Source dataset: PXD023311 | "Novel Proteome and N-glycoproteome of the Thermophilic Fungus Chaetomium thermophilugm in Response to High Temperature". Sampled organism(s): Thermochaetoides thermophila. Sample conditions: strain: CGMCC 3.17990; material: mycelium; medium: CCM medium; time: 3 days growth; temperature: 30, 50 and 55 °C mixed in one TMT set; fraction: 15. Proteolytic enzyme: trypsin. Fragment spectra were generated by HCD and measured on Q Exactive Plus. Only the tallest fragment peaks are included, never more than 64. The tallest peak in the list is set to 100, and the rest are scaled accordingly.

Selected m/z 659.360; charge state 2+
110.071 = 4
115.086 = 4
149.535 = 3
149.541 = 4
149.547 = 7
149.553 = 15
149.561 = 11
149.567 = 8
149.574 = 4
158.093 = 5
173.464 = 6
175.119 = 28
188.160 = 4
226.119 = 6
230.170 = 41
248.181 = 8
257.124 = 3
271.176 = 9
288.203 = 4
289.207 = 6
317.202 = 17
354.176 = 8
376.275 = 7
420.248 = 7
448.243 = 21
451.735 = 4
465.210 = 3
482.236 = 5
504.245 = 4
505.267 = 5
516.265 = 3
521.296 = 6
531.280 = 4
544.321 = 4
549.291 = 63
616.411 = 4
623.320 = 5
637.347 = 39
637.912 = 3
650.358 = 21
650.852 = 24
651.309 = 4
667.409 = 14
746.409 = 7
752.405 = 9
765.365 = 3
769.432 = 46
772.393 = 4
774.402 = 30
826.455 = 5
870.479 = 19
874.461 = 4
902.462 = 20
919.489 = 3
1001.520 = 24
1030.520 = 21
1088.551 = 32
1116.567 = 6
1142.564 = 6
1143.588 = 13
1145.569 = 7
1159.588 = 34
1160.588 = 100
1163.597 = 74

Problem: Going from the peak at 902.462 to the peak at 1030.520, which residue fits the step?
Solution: The observed gap, 128.058, agrees with the residue mass of glutamine (Q), 128.059.

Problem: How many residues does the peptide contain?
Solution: Length: 9 residues.

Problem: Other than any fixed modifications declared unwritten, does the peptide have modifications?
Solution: Yes, this peptide has a TMT 6/10/11-plex tag on the N-terminus.

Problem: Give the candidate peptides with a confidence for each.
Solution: (tmt)-SMTPQQQLR
Match probability: 99%
Other candidates: none

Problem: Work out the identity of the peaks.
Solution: 158.093 is y1-NH3+; 175.119 is y1+; 226.119 is int. PQ; 230.170 is tag ion; 257.124 is int. QQ; 271.176 is y2-NH3+; 288.203 is y2+; 289.207 is a1+; 317.202 is b1+; 354.176 is int. PQQ; 420.248 is a2+; 448.243 is b2+; 482.236 is int. PQQQ; 521.296 is a3+; 531.280 is b3-H2O+; 544.321 is y4+; 549.291 is b3+; 650.358 is prec-H2O++; 650.852 is prec-NH3++; 746.409 is a5+; 752.405 is y6-NH3+; 769.432 is y6+; 774.402 is b5+; 870.479 is y7+; 874.461 is a6+; 902.462 is b6+; 1001.520 is y8+; 1030.520 is b7+

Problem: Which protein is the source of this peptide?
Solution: Uncharacterized protein (CTHT_0015410, G0S1Z6, Chaetomium thermophilum), residues 48 to 56.

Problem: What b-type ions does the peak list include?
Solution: b1, b2, b3, b5, b6 and b7.

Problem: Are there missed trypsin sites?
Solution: No.

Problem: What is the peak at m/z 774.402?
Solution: Ion b5+ is the peak at m/z 774.402: the first 5 residues (SMTPQ), charge 1+.